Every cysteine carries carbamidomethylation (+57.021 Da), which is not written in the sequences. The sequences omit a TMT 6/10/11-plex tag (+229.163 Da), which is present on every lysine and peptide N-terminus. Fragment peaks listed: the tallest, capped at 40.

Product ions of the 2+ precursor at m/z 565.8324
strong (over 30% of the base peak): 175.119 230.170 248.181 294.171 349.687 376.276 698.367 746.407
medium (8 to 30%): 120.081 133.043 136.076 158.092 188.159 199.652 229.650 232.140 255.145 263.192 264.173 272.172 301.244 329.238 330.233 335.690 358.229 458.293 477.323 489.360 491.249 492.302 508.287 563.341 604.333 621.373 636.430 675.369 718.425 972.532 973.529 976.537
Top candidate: TCIAAIPR
Confidence: 0.99
Monoisotopic mass: 1129.6481 Da; Explained intensity: 32%; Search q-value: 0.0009; From protein: Protein furry homolog-like (FRYL, O94915); Organism: Homo sapiens; Residues whose order the peaks leave open: T1-C2
Peak labels: 133.043 -> imm. C(cam) | 158.092 -> y1-NH3 | 175.119 -> y1 | 230.170 -> cleaved tag | 255.145 -> y2-NH3 | 272.172 -> y2 | 491.249 -> b2 | 604.333 -> b3 | 675.369 -> b4 | 746.407 -> b5

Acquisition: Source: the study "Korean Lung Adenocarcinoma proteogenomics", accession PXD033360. Sample source (organism): Homo sapiens. Conditions of this sample: material: lung tissue; clinical group: never-smoker lung adenocarcinoma without EGFR or ALK alteration; extract: tryptic peptides, high-pH reversed-phase fraction, global proteome; fraction: 2. Enzyme: trypsin. The fragmentation method was HCD, and the measurements were made on Q Exactive.